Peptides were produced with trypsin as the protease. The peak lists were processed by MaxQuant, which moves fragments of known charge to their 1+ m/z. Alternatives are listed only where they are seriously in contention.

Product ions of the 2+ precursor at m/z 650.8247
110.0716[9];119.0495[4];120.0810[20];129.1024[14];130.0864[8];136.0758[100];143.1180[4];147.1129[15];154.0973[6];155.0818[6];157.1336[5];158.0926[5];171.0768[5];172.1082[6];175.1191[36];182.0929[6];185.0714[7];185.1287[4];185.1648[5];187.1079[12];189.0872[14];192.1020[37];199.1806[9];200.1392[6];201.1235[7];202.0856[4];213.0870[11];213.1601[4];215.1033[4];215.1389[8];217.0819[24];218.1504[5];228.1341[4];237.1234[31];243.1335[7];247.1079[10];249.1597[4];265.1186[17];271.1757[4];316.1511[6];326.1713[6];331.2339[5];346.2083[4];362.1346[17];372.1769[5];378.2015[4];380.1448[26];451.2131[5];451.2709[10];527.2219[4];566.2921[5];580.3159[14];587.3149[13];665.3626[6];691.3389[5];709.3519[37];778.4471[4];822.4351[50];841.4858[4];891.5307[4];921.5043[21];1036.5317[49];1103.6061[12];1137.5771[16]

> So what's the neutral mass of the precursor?
Result 1299.635 Da; calc: (m/z − 1.00728) × 2.

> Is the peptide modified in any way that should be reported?
No, none.

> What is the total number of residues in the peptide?
10 amino acid residues.

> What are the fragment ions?
175.1191 y1 +R | 451.2709 y3 +YL | 709.3519 y5 +EE | 822.4351 y6 +I | 921.5043 y7 +V | 1036.5317 y8 +D | 1137.5771 y9 +T | 265.1186 b2 +YT | 380.1448 b3 +D | 158.0926 y1-17 | 271.1757 y2-17 | 691.3389 y5-18 | 247.1079 b2-18 | 362.1346 b3-18 | 237.1234 a2 | 185.1648 int. VI-28 | 187.1079 int. DV-28 | 189.0872 int. TD-28 | 213.1601 int. VI | 215.1033 int. DV | 215.1389 int. IE-28 | 217.0819 int. TD | 243.1335 int. IE | 316.1511 int. TDV | 372.1769 int. IEE | 136.0758 immonium Y

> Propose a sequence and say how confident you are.
YTDVIEEYLR - confident

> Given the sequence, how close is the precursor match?
+0.1 ppm, based on a calculated m/z of 650.8246.

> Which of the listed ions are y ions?
y1, y3, y5, y6, y7, y8 and y9.

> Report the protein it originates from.
Uncharacterized protein LOC126911644 (LOC126911644, A0A9R0DYI8, Spodoptera frugiperda), residues 709 to 718; it is shared, with other genes numbering 3.